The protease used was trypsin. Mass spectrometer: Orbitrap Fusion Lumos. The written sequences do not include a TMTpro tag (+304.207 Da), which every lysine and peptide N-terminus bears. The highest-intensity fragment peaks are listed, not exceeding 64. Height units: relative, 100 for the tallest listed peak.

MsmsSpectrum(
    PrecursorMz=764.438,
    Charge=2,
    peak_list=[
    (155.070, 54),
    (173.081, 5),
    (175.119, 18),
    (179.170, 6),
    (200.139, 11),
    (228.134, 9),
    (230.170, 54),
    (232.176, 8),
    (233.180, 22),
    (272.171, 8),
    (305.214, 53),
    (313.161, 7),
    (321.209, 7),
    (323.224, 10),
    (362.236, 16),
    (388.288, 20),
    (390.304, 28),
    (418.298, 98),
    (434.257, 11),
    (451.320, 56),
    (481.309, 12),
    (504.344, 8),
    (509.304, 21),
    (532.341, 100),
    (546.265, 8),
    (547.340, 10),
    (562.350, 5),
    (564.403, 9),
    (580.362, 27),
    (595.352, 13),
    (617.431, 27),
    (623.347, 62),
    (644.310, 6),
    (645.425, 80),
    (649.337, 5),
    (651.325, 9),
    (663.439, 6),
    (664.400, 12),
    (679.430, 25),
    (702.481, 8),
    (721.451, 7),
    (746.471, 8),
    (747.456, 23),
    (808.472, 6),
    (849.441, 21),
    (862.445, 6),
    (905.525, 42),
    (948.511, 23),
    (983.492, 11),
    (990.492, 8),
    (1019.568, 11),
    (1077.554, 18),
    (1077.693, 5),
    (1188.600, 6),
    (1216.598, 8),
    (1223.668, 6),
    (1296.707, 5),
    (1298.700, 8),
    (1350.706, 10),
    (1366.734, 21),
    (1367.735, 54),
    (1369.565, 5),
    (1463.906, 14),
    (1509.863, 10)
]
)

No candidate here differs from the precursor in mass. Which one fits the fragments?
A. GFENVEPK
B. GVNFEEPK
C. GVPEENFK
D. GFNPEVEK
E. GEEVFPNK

Answer: D
b and y ions matched: 5 for A, 3 for B, 3 for C, 12 for D and 3 for E.

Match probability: 99%
Explained peaks: whole tag 305.214, b1 362.236, y1 451.320, a2 481.309, b2 509.304, y2-H2O 562.350, y2 580.362, a3 595.352, b3 623.347, y3 679.430, y4 808.472, b5 849.441, y5 905.525, b6 948.511, y6 1019.568, b7 1077.554